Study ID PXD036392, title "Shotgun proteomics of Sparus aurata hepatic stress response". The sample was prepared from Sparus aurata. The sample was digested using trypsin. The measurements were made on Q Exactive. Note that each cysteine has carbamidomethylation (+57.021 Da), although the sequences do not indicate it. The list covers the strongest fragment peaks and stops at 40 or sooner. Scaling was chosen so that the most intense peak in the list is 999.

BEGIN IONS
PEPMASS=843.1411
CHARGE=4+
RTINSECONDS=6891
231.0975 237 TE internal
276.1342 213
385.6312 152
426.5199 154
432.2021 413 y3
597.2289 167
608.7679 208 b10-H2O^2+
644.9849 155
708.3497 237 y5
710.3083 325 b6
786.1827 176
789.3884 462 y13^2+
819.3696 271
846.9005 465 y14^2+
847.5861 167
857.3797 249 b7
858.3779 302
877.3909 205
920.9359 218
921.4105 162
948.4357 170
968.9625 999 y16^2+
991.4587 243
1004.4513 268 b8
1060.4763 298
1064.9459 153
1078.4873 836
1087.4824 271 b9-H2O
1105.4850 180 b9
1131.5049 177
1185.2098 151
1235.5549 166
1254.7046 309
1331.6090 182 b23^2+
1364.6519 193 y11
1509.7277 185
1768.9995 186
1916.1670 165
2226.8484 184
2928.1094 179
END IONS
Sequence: LDHNTEFFTEAQPFN(deam)GRPNSMQVYIPCR
Posterior probability: 90%
Alternatives: nothing close
Modifications: deamidation on N15
Chemical formula: C148H217N41O46S2
Error: +0.3 ppm
Backbone bonds with an ion: 10 of 27
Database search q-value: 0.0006
Source protein: 1,4-alpha-glucan branching enzyme (GBE1, A0A671V463)
Species: Sparus aurata
Observed mass: 3368.535 Da